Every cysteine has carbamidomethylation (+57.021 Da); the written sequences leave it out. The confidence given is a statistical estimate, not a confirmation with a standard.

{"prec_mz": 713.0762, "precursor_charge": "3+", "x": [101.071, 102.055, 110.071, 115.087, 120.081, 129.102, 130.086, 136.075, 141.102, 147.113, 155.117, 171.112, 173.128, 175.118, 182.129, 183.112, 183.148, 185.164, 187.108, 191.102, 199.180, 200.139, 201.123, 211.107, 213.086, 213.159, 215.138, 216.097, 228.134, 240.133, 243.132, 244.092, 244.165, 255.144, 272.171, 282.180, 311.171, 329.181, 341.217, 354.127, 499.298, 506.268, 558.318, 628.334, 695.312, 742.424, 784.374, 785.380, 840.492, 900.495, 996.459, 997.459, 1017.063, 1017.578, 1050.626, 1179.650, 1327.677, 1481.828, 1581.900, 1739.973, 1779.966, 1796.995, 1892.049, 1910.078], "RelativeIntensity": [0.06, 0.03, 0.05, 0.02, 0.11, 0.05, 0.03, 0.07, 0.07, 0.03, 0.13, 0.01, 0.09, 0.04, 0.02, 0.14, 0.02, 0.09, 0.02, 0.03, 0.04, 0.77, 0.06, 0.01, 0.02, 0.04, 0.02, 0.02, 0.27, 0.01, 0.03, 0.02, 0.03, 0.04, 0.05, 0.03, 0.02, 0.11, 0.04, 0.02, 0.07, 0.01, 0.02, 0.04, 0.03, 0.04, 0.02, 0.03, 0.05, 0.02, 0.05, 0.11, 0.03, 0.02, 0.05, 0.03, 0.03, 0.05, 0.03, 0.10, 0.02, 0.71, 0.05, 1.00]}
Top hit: none found
Observed mass: 2136.207 Da

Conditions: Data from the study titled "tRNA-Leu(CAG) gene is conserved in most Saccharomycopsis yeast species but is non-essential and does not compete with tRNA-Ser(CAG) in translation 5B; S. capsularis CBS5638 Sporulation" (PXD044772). Source species: Saccharomycopsis capsularis. Recorded for this sample: strain: CBS5638; material: cells; treatment: sporulation; time: 24 days; medium: YM agar. For digestion, trypsin was used. Mass spectrometer used: Q Exactive. Processing: isotope clusters collapsed and converted to charge 1; other peaks left as measured.